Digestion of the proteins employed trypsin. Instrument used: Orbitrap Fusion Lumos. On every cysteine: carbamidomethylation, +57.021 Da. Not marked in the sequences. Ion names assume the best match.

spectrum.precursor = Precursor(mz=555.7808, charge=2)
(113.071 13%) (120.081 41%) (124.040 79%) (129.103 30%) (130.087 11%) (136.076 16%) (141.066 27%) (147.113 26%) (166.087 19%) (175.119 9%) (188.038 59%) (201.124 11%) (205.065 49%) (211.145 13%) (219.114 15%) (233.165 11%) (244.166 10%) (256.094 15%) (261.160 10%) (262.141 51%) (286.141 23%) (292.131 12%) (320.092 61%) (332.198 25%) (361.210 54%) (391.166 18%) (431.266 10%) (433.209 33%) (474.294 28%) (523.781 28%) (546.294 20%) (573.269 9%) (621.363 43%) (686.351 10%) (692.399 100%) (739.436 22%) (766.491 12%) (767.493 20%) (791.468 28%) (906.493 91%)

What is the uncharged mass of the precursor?
The neutral mass is 1109.547 Da, from (m/z − 1.00728) × 2.

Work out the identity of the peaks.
[(147.113, "y1 +K"), (262.141, "y2 +D"), (474.294, "y4 +VI"), (621.363, "y5 +F"), (692.399, "y6 +A"), (791.468, "y7 +V"), (906.493, "y8 +D"), (205.065, "b2 +GM[Oxidation]"), (320.092, "b3 +D"), (129.103, "y1-H2O"), (130.087, "y1-NH3"), (141.066, "b2-CH4SO"), (256.094, "b3-CH4SO"), (573.269, "b6-CH4SO"), (523.781, "prec-CH4SO 2+"), (219.114, "int AF"), (286.141, "int DVA"), (431.266, "int AFVI"), (433.209, "int DVAF"), (120.081, "Imm-F")]

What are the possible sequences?
GM[Oxidation]DVAFVIDK, probability 0.98

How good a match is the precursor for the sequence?
The calculated m/z comes out at 555.7786, for an error of +3.9 ppm.